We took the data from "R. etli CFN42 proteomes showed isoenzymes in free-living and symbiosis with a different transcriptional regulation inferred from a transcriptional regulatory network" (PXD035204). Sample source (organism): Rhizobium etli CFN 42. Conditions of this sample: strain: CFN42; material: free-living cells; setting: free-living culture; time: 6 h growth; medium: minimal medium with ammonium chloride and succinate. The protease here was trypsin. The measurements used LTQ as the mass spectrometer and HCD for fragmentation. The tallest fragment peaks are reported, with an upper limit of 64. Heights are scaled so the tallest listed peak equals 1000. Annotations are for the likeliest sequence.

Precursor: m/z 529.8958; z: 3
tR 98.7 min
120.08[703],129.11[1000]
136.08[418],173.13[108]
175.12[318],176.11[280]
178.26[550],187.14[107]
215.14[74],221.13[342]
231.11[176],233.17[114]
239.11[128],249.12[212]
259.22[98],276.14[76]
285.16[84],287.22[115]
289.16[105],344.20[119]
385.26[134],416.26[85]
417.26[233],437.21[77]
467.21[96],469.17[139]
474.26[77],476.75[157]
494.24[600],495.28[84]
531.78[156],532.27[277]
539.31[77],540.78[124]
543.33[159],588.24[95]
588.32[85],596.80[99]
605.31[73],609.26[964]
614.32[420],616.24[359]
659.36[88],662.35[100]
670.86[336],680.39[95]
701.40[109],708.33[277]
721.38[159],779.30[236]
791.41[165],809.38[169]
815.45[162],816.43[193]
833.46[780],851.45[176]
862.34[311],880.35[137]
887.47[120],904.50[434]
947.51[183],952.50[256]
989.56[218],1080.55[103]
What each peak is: {"120.08": "immonium F", "136.08": "immonium Y", "175.12": "y1", "239.11": "b2", "437.21": "y3", "469.17": "b4", "494.24": "y4", "588.24": "a5", "609.26": "y5", "616.24": "b5", "708.33": "y6", "779.30": "b6", "809.38": "y7", "862.34": "b7-H2O", "880.35": "b7"}
Candidates:
- THDDFYTVDGFDR	0.99
Molecular formula: C70H94N18O25 | Calculated mass: 1586.6638 Da | Precursor error: +1.1 ppm | Explained intensity: 34% | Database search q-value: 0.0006 | Protein's organism: Rhizobium etli | Precursor neutral mass: 1586.666 Da
Likely co-fragmented peptide: FTLFQTGNHGTPIR (3+), giving b2 249.12, y3 385.26, y5 543.33, y6 680.39, y8 851.45, y9 952.50, y10 1080.55